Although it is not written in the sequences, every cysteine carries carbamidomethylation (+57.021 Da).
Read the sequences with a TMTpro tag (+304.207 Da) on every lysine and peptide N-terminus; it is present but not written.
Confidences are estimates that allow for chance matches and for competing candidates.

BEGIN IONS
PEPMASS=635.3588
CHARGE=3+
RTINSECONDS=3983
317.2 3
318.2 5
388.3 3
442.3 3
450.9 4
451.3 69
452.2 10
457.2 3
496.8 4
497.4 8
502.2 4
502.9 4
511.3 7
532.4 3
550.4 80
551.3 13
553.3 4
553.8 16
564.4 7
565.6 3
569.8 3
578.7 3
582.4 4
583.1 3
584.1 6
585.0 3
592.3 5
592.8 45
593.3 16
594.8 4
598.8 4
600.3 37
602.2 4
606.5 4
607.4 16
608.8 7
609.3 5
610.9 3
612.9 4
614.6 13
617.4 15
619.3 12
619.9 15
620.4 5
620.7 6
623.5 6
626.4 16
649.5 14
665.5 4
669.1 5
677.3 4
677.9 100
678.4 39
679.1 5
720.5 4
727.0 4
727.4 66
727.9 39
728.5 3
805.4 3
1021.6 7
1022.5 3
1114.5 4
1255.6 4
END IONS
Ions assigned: 451.3 = y1 +K, 550.4 = y2 +V, 649.5 = y3 +V, 720.5 = y4 +A, 607.4 = y8++, 805.4 = b5, 1021.6 = b7 +SE, 511.3 = b7++, 592.8 = b8++ +Y, 1255.6 = b9 +A, 677.9 = b10++ +V, 727.4 = b11++ +V, 532.4 = y2-H2O, 619.3 = b9-H2O++, 452.2 = y1 13C, 551.3 = y2 13C, 1022.5 = b7 13C
Peptide: SLGENSEYAVVK, firm, 99%
Elemental formula: C72[13C]14H140N16[15N]4O27
Bonds covered: 7 of 11
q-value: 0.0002
Source protein: Large ribosomal subunit protein uL10 (rplJ, A0A291QDV6)
Position in protein: 42-53
Precursor neutral mass: 1903.055 Da
Order not shown by the fragments: S1-E4, S6-E7

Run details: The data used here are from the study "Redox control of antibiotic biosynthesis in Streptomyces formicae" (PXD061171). organism=Streptomyces formicae. Recorded for this sample: material: whole-cell biomass; medium: SFM agar; time: 5 days growth. Proteolytic enzyme: trypsin. Fragment spectra were generated by CID and measured on Orbitrap Eclipse. The fragment scans are low resolution (about ±0.5 m/z).